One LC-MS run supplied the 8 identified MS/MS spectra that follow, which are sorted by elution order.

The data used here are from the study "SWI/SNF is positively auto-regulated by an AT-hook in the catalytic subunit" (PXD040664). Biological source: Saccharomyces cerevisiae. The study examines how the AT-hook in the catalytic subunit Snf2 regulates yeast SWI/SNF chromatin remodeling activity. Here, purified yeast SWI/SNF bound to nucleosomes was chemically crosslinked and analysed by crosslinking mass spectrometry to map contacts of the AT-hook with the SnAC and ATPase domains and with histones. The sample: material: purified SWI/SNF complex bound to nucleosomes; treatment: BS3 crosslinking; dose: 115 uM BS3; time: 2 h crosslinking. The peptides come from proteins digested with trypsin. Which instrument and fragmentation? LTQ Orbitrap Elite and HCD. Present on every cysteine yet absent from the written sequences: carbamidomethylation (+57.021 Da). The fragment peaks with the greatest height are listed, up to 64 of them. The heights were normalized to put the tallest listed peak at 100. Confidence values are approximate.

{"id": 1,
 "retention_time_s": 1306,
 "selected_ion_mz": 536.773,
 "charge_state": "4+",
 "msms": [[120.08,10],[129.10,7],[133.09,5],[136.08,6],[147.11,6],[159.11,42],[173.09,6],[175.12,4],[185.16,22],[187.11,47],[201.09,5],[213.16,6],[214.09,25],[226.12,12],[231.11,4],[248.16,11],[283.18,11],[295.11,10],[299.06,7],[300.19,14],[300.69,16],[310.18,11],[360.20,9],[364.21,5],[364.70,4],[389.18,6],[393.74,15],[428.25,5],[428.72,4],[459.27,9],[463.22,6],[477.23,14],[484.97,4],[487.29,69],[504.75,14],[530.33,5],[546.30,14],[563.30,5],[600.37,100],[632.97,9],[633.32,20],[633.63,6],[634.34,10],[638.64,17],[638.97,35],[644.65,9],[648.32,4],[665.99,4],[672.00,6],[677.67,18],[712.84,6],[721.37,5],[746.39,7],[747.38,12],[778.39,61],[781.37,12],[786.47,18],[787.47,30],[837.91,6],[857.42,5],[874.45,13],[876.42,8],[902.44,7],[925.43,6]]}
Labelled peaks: 136.08 = Imm-Y, 175.12 = y1, 185.16 = a2, 213.16 = b2, 360.20 = y3, 459.27 = y4, 546.30 = y5, 644.65 = y16+++, 648.32 = y11++, 677.67 = y17+++, 712.84 = y12++, 747.38 = y7, 781.37 = y13++, 837.91 = y14++, 876.42 = y8, 902.44 = y15++
Candidate: IVQEIHEKYQENSSVNAR
Probability: 99%

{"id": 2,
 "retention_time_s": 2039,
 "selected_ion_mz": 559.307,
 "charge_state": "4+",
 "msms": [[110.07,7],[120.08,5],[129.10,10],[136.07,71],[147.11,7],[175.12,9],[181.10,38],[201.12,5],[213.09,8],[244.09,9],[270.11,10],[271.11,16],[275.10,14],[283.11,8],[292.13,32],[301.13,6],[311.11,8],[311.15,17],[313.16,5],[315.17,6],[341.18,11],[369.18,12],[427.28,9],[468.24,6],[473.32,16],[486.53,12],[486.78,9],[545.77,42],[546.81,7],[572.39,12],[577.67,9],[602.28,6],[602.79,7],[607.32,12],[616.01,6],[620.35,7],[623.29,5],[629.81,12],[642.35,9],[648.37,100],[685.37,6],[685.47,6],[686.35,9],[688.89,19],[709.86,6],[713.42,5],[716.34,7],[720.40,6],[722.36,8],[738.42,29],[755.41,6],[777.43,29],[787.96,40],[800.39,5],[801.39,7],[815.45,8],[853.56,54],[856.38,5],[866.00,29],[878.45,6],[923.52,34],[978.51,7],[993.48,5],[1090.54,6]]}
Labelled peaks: 110.07 = Imm-H, 136.07 = Imm-Y, 175.12 = y1, 213.09 = internal PD, 270.11 = internal PDG, 275.10 = b2-NH3, 292.13 = b2, 369.18 = internal PDGV, 427.28 = y8++, 468.24 = internal PDGVV, 473.32 = y4, 486.53 = y18++++, 486.78 = y18++++ M+1, 572.39 = y5, 577.67 = y16+++, 616.01 = y17+++, 648.37 = y18+++, 685.47 = y6, 688.89 = y12++, 738.42 = y13++, 787.96 = y14++, 853.56 = y8, 866.00 = y16++, 923.52 = y17++
Candidate: YQPDGVVVHRDDPALVGKLR
Probability: 99%

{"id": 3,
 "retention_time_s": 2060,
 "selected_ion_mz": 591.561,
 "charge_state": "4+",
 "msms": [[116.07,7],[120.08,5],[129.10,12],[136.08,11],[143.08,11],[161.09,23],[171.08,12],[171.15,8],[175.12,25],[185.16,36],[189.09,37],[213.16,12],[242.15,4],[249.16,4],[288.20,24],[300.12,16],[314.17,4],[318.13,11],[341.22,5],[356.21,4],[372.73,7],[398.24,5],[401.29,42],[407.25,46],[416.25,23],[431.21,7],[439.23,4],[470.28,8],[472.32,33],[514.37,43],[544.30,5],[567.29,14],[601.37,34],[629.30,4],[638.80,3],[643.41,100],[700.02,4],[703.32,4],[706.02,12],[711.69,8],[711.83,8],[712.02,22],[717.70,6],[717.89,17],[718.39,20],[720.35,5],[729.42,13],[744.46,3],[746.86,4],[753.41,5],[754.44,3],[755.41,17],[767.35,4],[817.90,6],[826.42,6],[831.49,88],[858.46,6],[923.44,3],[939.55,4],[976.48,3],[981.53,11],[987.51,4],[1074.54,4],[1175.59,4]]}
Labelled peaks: 120.08 = Imm-F, 175.12 = y1, 185.16 = a2, 213.16 = b2, 288.20 = y2, 300.12 = internal TSE-H2O, 314.17 = internal EAL, 318.13 = internal TSE, 341.22 = b3, 356.21 = y6-H2O++, 401.29 = y3, 472.32 = y4, 601.37 = y5, 717.70 = y19+++, 729.42 = y6, 817.90 = b15++, 858.46 = y7, 976.48 = y17++, 987.51 = y8, 1074.54 = y9, 1175.59 = y10
Candidate: VIQAGKFDNKSTSEEQEALLR
Probability: 99%

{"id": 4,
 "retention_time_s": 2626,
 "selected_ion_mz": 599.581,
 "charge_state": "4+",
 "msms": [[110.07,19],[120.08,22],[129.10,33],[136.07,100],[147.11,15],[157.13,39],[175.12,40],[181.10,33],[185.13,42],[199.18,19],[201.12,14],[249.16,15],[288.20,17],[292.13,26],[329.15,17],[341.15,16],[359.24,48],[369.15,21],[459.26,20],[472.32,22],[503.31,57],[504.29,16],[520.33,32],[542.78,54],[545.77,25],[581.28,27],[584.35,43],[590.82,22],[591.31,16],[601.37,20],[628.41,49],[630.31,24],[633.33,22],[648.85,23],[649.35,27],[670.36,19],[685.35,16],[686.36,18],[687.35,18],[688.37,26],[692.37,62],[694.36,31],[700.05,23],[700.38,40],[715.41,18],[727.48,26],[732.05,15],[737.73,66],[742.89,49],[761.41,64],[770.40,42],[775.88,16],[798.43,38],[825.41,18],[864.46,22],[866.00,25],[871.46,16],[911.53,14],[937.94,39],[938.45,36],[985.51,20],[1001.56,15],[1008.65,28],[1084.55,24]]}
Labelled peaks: 110.07 = Imm-H, 157.13 = a2, 175.12 = y1, 185.13 = b2, 504.29 = y4, 542.78 = y9++, 633.33 = y5, 648.85 = y11++, 649.35 = y11++ M+1, 692.37 = y12++, 737.73 = y19+++, 742.89 = y13++, 761.41 = y20+++, 770.40 = y6, 798.43 = b7, 911.53 = b8, 985.51 = y17++, 1084.55 = y9
Candidate: IALQDKEITSVLSNLHESNKR
Probability: 99%

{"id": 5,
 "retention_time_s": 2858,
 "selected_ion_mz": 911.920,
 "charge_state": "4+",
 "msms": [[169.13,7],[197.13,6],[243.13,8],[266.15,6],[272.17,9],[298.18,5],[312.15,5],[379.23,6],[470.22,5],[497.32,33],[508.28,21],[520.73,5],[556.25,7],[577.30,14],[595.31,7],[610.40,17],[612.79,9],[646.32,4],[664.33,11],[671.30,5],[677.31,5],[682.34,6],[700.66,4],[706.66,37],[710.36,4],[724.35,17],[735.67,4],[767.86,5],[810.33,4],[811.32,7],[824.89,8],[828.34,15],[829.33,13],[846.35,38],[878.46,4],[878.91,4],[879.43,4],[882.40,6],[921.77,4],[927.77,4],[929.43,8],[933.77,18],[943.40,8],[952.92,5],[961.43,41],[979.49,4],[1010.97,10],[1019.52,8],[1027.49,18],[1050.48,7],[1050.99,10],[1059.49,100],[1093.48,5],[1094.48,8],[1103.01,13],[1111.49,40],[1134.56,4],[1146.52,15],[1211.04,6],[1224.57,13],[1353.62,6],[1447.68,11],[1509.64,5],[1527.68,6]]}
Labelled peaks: 169.13 = internal PV-CO, 197.13 = internal PV, 243.13 = b2, 266.15 = internal PPA, 272.17 = y2, 298.18 = internal PVT, 379.23 = internal PPAL, 470.22 = internal PVTGD, 497.32 = y4, 508.28 = internal PPALE, 595.31 = internal PPALES, 610.40 = y5, 706.66 = y19+++, 724.35 = y12++, 735.67 = y20+++, 767.86 = y13++, 824.89 = y14++, 828.34 = b8-H2O, 846.35 = b8, 882.40 = y15++, 929.43 = y17-CH4SO++, 933.77 = y26+++, 943.40 = b9, 952.92 = y17-NH3++, 961.43 = y17++, 1010.97 = y18++, 1027.49 = y19-CH4SO++, 1050.48 = y19-H2O++, 1050.99 = y19-NH3++, 1059.49 = y19++, 1093.48 = b11-H2O, 1103.01 = y20++, 1111.49 = b11, 1134.56 = y9, 1146.52 = y21++, 1211.04 = y22++, 1224.57 = b12, 1353.62 = b13, 1447.68 = y12, 1527.68 = b15
Candidate: LEGSENSEPPALESSPVTGDNSPSEDFM(+15.99)DIPKPR
Probability: 99%

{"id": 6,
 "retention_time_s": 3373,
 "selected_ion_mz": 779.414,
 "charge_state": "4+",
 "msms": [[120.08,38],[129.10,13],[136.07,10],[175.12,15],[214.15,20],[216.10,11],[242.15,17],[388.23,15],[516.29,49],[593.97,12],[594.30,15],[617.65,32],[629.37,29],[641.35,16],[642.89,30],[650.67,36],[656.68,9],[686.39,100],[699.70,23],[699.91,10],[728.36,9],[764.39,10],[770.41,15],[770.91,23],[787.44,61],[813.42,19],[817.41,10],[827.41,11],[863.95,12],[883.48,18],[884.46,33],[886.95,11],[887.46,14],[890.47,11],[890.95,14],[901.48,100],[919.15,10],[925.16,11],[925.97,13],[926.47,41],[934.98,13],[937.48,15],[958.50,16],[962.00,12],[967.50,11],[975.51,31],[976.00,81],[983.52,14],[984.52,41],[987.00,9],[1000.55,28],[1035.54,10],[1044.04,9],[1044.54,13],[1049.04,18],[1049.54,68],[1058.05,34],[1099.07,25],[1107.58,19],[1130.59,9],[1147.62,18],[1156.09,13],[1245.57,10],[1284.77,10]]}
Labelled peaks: 120.08 = Imm-F, 175.12 = y1, 214.15 = a2, 216.10 = internal NT, 242.15 = b2, 388.23 = y3, 516.29 = y4, 629.37 = y5, 656.68 = b17+++, 686.39 = y6, 770.41 = y7-NH3, 787.44 = y7, 883.48 = y8-H2O, 884.46 = y8-NH3, 890.95 = b15-NH3++, 901.48 = y8, 925.97 = b16-H2O++, 926.47 = b16-NH3++, 934.98 = b16++, 958.50 = y25+++, 975.51 = b17-H2O++, 976.00 = b17-NH3++, 983.52 = y9-NH3, 984.52 = b17++, 1000.55 = y9, 1035.54 = b9-H2O, 1049.04 = b18-H2O++, 1049.54 = b18-NH3++, 1058.05 = b18++, 1099.07 = b19-NH3++, 1107.58 = b19++, 1130.59 = y10-NH3, 1147.62 = y10, 1156.09 = b20-NH3++
Candidate: QLTPNEIKELEHLHDAVFVNTGLQNVR
Probability: 90%

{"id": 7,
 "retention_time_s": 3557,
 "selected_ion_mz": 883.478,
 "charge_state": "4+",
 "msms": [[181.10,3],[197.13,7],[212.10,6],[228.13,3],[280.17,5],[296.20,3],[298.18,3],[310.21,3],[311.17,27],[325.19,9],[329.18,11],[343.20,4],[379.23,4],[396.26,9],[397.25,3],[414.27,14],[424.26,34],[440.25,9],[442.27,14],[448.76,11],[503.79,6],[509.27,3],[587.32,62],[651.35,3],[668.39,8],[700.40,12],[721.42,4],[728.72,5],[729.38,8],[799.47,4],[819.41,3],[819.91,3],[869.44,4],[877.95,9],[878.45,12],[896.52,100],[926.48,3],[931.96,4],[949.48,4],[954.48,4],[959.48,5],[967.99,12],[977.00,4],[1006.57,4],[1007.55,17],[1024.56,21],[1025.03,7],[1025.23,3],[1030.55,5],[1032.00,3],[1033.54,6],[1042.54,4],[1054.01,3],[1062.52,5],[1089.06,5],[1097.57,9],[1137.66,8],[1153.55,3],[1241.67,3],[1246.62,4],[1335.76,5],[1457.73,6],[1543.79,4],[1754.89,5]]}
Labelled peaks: 197.13 = internal PV, 212.10 = internal PN, 228.13 = b3, 280.17 = internal IPS-H2O, 298.18 = internal IPS, 310.21 = internal PVI, 311.17 = b4-H2O, 325.19 = internal IPN, 329.18 = b4, 343.20 = internal TLQ, 414.27 = a5, 424.26 = b5-H2O, 440.25 = y10-NH3++, 442.27 = b5, 448.76 = y10++, 503.79 = y11-H2O++, 509.27 = internal PSIPN, 587.32 = y7, 651.35 = internal PNPTLQ, 668.39 = y14++, 700.40 = y8, 721.42 = b8-H2O, 799.47 = y9, 896.52 = y10, 1006.57 = y11-H2O, 1007.55 = y11-NH3, 1030.55 = y31+++, 1137.66 = y12, 1335.76 = y14
Candidate: AGVTIPSIPNPIANHTVTNSPNPTLQPVIPGGAASK
Probability: 90%

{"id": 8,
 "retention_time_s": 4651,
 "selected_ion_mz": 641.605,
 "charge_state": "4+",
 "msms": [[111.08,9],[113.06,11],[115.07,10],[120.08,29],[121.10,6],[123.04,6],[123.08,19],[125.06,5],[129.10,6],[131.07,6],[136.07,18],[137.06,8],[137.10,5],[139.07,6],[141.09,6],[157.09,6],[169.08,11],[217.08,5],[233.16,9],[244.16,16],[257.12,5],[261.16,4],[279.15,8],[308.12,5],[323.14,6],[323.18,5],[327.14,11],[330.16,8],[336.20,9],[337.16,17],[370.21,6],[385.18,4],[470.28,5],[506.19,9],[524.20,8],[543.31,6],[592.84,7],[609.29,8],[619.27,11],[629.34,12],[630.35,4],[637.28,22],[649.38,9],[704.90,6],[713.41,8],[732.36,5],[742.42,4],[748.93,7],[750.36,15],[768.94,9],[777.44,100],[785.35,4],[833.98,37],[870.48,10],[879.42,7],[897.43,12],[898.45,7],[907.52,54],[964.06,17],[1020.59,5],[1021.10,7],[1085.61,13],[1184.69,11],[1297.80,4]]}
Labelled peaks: 120.08 = Imm-F, 129.10 = y1-H2O, 136.07 = Imm-Y, 217.08 = internal SE, 233.16 = internal IF-CO, 244.16 = y2, 257.12 = internal GAQ, 261.16 = internal IF, 308.12 = b3, 330.16 = internal SEI, 370.21 = internal LGAQ, 506.19 = b5-H2O, 524.20 = b5, 543.31 = y9++, 592.84 = y10++, 609.29 = a6, 619.27 = b6-H2O, 629.34 = y5, 637.28 = b6, 649.38 = y11++, 704.90 = y12-NH3++, 713.41 = y12++, 732.36 = b7-H2O, 742.42 = y6, 748.93 = y13++, 750.36 = b7, 777.44 = y14++, 833.98 = y15++, 870.48 = y7, 879.42 = b8-H2O, 897.43 = b8, 907.52 = y16++, 964.06 = y17++, 1085.61 = y9
Candidate: SGYSEIIFLGAQIVSKQIFTHPK
Probability: 99%